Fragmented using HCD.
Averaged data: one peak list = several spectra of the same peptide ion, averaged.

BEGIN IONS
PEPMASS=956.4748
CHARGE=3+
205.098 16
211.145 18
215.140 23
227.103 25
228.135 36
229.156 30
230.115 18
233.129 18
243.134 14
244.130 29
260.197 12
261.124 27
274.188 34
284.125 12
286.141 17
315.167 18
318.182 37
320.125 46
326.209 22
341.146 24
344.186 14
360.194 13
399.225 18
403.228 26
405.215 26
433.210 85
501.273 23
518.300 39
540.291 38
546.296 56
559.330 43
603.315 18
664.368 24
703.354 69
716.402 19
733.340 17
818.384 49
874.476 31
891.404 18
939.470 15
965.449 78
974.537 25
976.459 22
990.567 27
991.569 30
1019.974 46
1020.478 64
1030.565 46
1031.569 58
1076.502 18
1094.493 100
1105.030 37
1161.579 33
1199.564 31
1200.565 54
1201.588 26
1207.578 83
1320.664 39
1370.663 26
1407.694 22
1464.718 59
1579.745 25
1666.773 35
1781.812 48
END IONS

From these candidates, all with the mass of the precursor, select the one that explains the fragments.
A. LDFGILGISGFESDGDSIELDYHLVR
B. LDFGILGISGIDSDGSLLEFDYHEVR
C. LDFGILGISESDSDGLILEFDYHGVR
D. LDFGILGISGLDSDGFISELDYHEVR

Answer: B
How many b and y ions does each candidate match? 9 for A, 22 for B, 9 for C and 19 for D.

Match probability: 99%
Annotation: y2 +VR = 274.188 | y3 +E = 403.228 | y4 +H = 540.291 | y5 +Y = 703.354 | y6 +D = 818.384 | y7 +F = 965.449 | y8 +E = 1094.493 | y9 +L = 1207.578 | y10 +L = 1320.664 | y11 +S = 1407.694 | y12 +G = 1464.718 | y13 +D = 1579.745 | y14 +S = 1666.773 | y15 +D = 1781.812 | y15^2 = 891.404 | y17^2 +GI = 976.459 | y18^2 +S = 1019.974 | y20^2 +GI = 1105.030 | y21^2 +L = 1161.579 | b4 = 433.210 | b5 +I = 546.296 | b7 +LG = 716.402 | a4 = 405.215 | a5 = 518.300 | FG internal = 205.098 | LE-CO internal = 215.140 | LE internal = 243.134 | GID internal = 286.141 | GISG internal = 315.167 | FGI internal = 318.182 | DFG internal = 320.125 | y18^2 M+1 = 1020.478